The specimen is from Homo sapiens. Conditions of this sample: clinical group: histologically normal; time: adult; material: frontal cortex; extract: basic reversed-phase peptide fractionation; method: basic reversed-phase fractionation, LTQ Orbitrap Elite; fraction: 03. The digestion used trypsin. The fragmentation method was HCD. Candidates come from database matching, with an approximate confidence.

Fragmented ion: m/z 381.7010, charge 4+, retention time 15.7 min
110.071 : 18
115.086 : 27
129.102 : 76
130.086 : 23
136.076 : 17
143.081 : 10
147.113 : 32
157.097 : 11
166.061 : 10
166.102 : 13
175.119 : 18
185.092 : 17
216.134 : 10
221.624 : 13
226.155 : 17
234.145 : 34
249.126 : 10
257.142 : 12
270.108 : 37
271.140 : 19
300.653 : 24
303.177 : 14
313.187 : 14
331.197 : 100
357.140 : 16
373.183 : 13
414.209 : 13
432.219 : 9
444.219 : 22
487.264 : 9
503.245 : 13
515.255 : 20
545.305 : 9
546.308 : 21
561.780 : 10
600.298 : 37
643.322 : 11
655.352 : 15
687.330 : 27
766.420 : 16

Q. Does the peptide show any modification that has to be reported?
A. Yes, deamidation on N3.

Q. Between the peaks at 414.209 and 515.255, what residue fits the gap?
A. Gap: 101.046 | Match: threonine (T) | Residue mass: 101.048

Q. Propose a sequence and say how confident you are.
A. AAN[+0.9840]RTPPKSPGDPSK
Conf.: 99%

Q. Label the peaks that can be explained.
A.
| m/z | ion |
|---|---|
| 115.086 | a2 |
| 129.102 | y1-H2O |
| 130.086 | y1-NH3 |
| 143.081 | b2 |
| 147.113 | y1 |
| 157.097 | y3-H2O²⁺ |
| 166.102 | y3²⁺ |
| 185.092 | int(SP) |
| 216.134 | y2-H2O |
| 226.155 | int(PK) |
| 234.145 | y2 |
| 249.126 | b5-H2O²⁺ |
| 270.108 | int(PGD) |
| 300.653 | y6²⁺ |
| 313.187 | y3-H2O |
| 331.197 | y3 |
| 357.140 | int(SPGD) |
| 373.183 | int(N[+0.9840]RT) |
| 414.209 | b4 |
| 444.219 | int(AN[+0.9840]RT) |
| 487.264 | a5 |
| 503.245 | y5 |
| 515.255 | b5 |
| 600.298 | y6 |
| 687.330 | y7 |

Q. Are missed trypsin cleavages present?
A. Yes: after R4 and K8 (2 in all).

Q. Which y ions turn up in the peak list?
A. y1, y2, y3, y5, y6 and y7.

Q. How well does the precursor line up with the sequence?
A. The expected m/z is 381.7008, making the error +0.6 ppm.